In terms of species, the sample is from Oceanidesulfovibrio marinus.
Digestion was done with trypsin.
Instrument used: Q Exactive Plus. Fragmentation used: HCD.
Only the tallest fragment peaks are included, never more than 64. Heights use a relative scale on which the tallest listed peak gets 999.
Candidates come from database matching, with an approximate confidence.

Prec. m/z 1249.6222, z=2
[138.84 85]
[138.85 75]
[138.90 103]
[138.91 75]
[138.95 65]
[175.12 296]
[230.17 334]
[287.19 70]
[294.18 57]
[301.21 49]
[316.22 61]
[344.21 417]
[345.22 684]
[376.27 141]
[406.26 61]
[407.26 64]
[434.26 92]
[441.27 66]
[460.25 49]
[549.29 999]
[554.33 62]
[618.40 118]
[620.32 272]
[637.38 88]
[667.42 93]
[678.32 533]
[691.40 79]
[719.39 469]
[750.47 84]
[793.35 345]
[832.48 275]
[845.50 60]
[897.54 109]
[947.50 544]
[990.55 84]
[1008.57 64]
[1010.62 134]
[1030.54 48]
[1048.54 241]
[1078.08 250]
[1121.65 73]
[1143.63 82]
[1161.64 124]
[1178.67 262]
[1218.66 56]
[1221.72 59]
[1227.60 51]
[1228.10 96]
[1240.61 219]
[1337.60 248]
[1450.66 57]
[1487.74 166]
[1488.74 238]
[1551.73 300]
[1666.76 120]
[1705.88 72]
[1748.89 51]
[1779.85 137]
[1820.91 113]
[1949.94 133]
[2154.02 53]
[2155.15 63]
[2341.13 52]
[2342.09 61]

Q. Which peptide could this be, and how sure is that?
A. (tmt)-GFDAVIDTIGGTTLDDSMDAVR
Estimated confidence: very strong

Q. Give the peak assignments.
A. 175.12 = y1, 230.17 = intact tag, 287.19 = b1, 345.22 = y3, 406.26 = a2, 434.26 = b2, 460.25 = y4, 549.29 = b3, 620.32 = b4, 678.32 = y6, 691.40 = a5, 719.39 = b5, 793.35 = y7, 832.48 = b6, 947.50 = b7, 1030.54 = b8-H2O, 1048.54 = b8, 1143.63 = b9-H2O, 1161.64 = b9, 1218.66 = b10, 1240.61 = precursor-H2O^2, 1337.60 = y13, 1551.73 = y15, 1666.76 = y16, 1705.88 = b15, 1779.85 = y17, 1820.91 = b16, 1949.94 = y19, 2154.02 = b19
Likely interfering peptide: (tmt)-NPPVIFIPNLDGEEDLEK(tmt), charge 2, m/z 1249.19; its peaks: 376.27 = y1, 441.27 = b2, 618.40 = y3, 637.38 = b4, 750.47 = b5, 897.54 = b6, 1010.62 = b7, 1221.72 = b9, 1487.74 = y11